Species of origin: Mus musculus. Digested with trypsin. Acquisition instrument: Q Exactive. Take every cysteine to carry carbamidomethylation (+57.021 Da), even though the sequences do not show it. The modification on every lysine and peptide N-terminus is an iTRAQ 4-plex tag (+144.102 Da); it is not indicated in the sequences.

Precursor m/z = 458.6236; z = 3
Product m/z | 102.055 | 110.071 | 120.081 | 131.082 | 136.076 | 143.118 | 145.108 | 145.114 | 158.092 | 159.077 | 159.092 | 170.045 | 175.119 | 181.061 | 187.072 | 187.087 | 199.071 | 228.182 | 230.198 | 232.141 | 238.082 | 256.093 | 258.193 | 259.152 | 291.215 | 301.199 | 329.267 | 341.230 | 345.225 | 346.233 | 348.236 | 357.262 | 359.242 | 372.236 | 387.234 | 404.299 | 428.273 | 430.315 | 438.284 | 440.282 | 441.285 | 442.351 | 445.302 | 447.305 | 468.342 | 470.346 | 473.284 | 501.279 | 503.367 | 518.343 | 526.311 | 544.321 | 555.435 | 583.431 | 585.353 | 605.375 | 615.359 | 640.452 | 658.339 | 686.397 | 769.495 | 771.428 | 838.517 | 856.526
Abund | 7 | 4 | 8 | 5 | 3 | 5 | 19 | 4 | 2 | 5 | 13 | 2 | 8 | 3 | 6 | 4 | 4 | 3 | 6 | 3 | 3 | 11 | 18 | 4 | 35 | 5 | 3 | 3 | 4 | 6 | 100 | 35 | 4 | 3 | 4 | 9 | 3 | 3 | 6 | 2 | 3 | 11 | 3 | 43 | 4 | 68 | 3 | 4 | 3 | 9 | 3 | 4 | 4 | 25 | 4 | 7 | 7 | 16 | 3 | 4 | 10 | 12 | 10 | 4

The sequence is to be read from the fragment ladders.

For precursor m/z 458.6236 and charge 3+: neutral mass 1372.849 Da.

Starting from water plus a proton (19.018), the y series reads from the C-terminus:
y1 291.215: +272.197 = K(+144.10)
y2 348.236: +57.021 = G
y3 447.305: +99.069 = V
y4 518.343: +71.038 = A
y5 605.375: +87.032 = S
Step from the last y ion to MH+: 768.48 = residues left unassigned

In the b series, reading runs from the N-terminus and begins at a proton (1.007):
b1 258.193: +257.186 = L/I with the terminal +144.10
b2 357.262: +99.069 = V
b3 470.346: +113.084 = L/I
b4 583.431: +113.085 = L/I
b5 640.452: +57.021 = G
b6 769.495: +129.043 = E
b7 856.526: +87.031 = S

Record: peptide LVLLGESAVGK, matched; mass 1372.853 Da, calculated. Note that the steps do not separate L from I.

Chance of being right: 99%
Identified fragments: y1 at 291.215; y2 at 348.236; y3 at 447.305; y4 at 518.343; y5 at 605.375; b1 at 258.193; b2 at 357.262; b3 at 470.346; b4 at 583.431; b5 at 640.452; b6 at 769.495; b7 at 856.526; b7-H2O at 838.517; a1 at 230.198; a2 at 329.267; a3 at 442.351; a4 at 555.435; int(SA-CO) at 131.082; int(SA) at 159.077; int(GE) at 187.072; imm E at 102.055; cleaved tag at 145.108